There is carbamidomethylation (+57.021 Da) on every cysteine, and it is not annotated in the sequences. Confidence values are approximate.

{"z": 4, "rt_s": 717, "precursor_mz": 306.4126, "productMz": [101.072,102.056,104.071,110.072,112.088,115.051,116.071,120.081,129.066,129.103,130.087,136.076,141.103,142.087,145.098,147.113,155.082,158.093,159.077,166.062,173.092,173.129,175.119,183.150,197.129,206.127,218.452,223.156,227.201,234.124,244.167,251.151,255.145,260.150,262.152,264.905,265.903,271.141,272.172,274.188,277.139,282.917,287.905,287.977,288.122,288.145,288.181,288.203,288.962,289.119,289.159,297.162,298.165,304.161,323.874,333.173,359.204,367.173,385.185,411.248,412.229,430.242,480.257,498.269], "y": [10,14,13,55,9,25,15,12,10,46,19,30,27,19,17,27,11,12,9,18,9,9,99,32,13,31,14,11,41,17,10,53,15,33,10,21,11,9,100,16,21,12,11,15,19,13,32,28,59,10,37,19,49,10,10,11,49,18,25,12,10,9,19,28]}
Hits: {"LHGGK[GG]DAASPR": "99%"}
PTMs: a diglycine remnant of ubiquitin on K5
Monoisotopic mass: 1221.6214 Da
Error: -0.1 ppm
Matched intensity: 29%
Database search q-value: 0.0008
Source protein: DNA topoisomerase 2-beta (TOP2B, Q02880)
Order taken from the database: L1-H2, G3-A7
Annotation:
* 272.172 = y2+
* 175.119 = y1+
* 110.072 = Imm-H
* 251.151 = b2+
* 359.204 = y3+
* 255.145 = y2-NH3+
* 158.093 = y1-NH3+
* 223.156 = a2+
* 412.229 = y4-H2O+
* 112.088 = Imm-R-NH3
* 430.242 = y4+

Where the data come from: The analysed material came from Homo sapiens. Sample conditions: strain: U2OS; material: cells; treatment: MG132 (proteasome inhibitor); dose: 10 µM; time: 4 h; medium: DMEM with 10% fetal bovine serum; extract: diGly (K-ε-GG) antibody enrichment; fraction: pool P2. Proteolysis: trypsin. For these measurements the instrument was Q Exactive and fragmentation was done by HCD.